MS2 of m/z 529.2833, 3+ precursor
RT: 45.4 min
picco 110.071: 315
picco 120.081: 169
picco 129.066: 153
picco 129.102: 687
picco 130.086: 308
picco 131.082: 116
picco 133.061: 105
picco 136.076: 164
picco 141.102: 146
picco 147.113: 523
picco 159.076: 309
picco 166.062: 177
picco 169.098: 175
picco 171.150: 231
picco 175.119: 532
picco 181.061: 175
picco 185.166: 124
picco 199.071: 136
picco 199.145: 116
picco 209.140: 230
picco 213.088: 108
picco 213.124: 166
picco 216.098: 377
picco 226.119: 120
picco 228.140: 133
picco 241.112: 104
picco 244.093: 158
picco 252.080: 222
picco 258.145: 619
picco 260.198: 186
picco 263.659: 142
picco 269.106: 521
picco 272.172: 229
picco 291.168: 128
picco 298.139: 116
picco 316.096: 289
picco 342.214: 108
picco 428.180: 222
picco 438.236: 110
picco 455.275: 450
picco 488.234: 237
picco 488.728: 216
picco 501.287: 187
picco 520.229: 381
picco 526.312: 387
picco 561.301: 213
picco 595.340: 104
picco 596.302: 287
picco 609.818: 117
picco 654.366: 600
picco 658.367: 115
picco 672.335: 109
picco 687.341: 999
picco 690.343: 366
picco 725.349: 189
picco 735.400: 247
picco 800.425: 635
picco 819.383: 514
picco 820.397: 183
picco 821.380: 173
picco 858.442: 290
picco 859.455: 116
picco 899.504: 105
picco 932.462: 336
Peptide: RVAQAQIEEEEKR - secure, 99%
Modified residues: none | Precursor mass error: +3.8 ppm | Share of listed intensity explained: 23% | Bond coverage: 7 of 12 | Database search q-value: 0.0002 | Observed mass: 1584.828 Da
Ions assigned:
| m/z | ion |
|---|---|
| 175.119 | y1 |
| 228.140 | b4++ |
| 263.659 | b5++ |
| 455.275 | b4 |
| 526.312 | b5 |
| 561.301 | y4 |
| 654.366 | b6 |
| 672.335 | y5-H2O |
| 690.343 | y5 |
| 819.383 | y6 |
| 932.462 | y7 |

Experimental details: Taxon: Arabidopsis thaliana. Sample details: material: seedlings; time: 8 days growth, 6 h biotin labelling; medium: liquid medium; extract: streptavidin-purified biotinylated proteins, on-bead trypsin digest. Proteins were proteolysed with trypsin. Analysis was carried out on Q Exactive Plus.